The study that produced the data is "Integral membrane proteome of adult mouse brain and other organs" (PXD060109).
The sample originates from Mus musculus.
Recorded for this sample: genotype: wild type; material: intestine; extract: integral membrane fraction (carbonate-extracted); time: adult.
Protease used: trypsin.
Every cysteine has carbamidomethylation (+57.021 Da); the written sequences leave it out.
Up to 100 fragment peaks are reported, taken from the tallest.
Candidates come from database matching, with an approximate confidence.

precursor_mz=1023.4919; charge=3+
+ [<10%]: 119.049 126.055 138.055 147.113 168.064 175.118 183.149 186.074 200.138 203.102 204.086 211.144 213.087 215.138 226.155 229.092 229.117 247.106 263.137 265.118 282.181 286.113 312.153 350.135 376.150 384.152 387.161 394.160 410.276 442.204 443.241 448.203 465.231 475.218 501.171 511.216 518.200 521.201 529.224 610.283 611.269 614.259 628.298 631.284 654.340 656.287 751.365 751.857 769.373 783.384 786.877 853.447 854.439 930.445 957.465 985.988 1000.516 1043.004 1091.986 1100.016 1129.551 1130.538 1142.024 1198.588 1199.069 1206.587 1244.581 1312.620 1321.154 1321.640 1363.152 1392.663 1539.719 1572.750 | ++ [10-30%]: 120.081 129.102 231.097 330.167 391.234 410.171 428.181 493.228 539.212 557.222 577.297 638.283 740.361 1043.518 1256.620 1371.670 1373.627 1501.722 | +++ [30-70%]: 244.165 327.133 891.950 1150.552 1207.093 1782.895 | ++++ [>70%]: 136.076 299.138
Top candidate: YYTEVITNNGMPLAKEDEFLYGEFPK, 0.99
PTMs: none
Mass error: +0.4 ppm
Matched intensity: 85%
Neutral mass: 3067.454 Da
Identified fragments: 147.113 -> y1, 244.165 -> y2, 391.234 -> y3, 577.297 -> y5, 740.361 -> y6, 853.447 -> y7, 1000.516 -> y8, 1129.551 -> y9, 1244.581 -> y10, 1373.627 -> y11, 1501.722 -> y12, 751.365 -> y12^2, 1572.750 -> y13, 786.877 -> y13^2, 1782.895 -> y15, 891.950 -> y15^2, 957.465 -> y16^2, 985.988 -> y17^2, 1043.004 -> y18^2, 1100.016 -> y19^2, 1150.552 -> y20^2, 1207.093 -> y21^2, 1256.620 -> y22^2, 1321.154 -> y23^2, 1371.670 -> y24^2, 327.133 -> b2, 428.181 -> b3, 557.222 -> b4, 656.287 -> b5, 769.373 -> b6, 129.102 -> y1-H2O, 226.155 -> y2-H2O, 1142.024 -> y20-NH3^2, 1198.588 -> y21-NH3^2, 1312.620 -> y23-NH3^2, 1363.152 -> y24-NH3^2, 410.171 -> b3-H2O, 539.212 -> b4-H2O, 638.283 -> b5-H2O, 299.138 -> a2, 628.298 -> a5, 183.149 -> int(PL-CO), 200.138 -> int(AK), 203.102 -> int(TE-CO), 211.144 -> int(PL), 213.087 -> int(TE-H2O), 215.138 -> int(IT), 229.092 -> int(NN), 229.117 -> int(EV), 231.097 -> int(TE), 247.106 -> int(YT-H2O), 265.118 -> int(YT), 282.181 -> int(PLA), 286.113 -> int(NNG), 312.153 -> int(TEV-H2O), 330.167 -> int(TEV), 350.135 -> int(YGE), 376.150 -> int(YTE-H2O), 387.161 -> int(TNNG), 394.160 -> int(YTE), 410.276 -> int(PLAK), 493.228 -> int(YTEV), 120.081 -> imm. F, 136.076 -> imm. Y